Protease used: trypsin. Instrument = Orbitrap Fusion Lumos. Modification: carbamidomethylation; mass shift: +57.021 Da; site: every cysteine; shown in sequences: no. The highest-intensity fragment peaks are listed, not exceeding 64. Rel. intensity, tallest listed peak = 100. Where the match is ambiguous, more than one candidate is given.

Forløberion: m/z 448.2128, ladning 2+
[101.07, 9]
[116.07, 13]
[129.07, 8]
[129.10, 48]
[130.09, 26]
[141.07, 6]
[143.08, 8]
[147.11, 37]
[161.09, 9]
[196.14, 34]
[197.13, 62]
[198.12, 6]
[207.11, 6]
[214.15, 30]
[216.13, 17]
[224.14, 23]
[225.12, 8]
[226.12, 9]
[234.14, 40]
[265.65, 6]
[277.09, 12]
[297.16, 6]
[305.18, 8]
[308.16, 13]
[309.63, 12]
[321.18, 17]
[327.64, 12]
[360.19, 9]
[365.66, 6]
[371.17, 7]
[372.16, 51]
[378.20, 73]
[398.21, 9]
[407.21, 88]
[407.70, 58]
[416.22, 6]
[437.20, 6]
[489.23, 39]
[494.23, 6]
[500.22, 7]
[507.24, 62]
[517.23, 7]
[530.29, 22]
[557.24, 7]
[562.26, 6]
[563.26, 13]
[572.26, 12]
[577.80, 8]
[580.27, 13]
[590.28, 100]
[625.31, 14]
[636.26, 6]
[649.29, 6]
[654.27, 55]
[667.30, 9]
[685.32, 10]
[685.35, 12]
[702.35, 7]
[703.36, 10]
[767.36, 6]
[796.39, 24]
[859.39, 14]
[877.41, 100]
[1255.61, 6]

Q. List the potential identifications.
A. QLM(ox)EGSSK 0.99

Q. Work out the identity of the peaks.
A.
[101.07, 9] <a1>
[116.07, 13] <unknown>
[129.07, 8] <unknown>
[129.10, 48] <y1-H2O>
[130.09, 26] <y1-NH3>
[141.07, 6] <unknown>
[143.08, 8] <unknown>
[147.11, 37] <y1>
[161.09, 9] <unknown>
[196.14, 34] <unknown>
[197.13, 62] <unknown>
[198.12, 6] <unknown>
[207.11, 6] <unknown>
[214.15, 30] <a2>
[216.13, 17] <y2-H2O>
[224.14, 23] <b2-H2O>
[225.12, 8] <b2-NH3>
[226.12, 9] <unknown>
[234.14, 40] <y2>
[265.65, 6] <unknown>
[277.09, 12] <unknown>
[297.16, 6] <unknown>
[305.18, 8] <unknown>
[308.16, 13] <unknown>
[309.63, 12] <unknown>
[321.18, 17] <y3>
[327.64, 12] <y6++>
[360.19, 9] <y4-H2O>
[365.66, 6] <unknown>
[371.17, 7] <b3-H2O>
[372.16, 51] <b3-NH3>
[378.20, 73] <y4>
[398.21, 9] <unknown>
[407.21, 88] <unknown>
[407.70, 58] <unknown>
[416.22, 6] <unknown>
[437.20, 6] <unknown>
[489.23, 39] <y5-H2O>
[494.23, 6] <unknown>
[500.22, 7] <b4-H2O>
[507.24, 62] <y5>
[517.23, 7] <unknown>
[530.29, 22] <unknown>
[557.24, 7] <b5-H2O>
[562.26, 6] <unknown>
[563.26, 13] <unknown>
[572.26, 12] <unknown>
[577.80, 8] <unknown>
[580.27, 13] <unknown>
[590.28, 100] <y6-CH4SO>
[625.31, 14] <unknown>
[636.26, 6] <y6-H2O>
[649.29, 6] <unknown>
[654.27, 55] <y6>
[667.30, 9] <unknown>
[685.32, 10] <b7-CH4SO>
[685.35, 12] <unknown>
[702.35, 7] <unknown>
[703.36, 10] <y7-CH4SO>
[767.36, 6] <y7>
[796.39, 24] <unknown>
[859.39, 14] <unknown>
[877.41, 100] <unknown>
[1255.61, 6] <unknown>

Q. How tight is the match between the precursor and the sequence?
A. m/z calculated: 448.2131. Resulting error: -0.7 ppm.

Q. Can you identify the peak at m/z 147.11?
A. Ion: y1. m/z: 147.11. Corresponds to the last residue (K), charge 1+.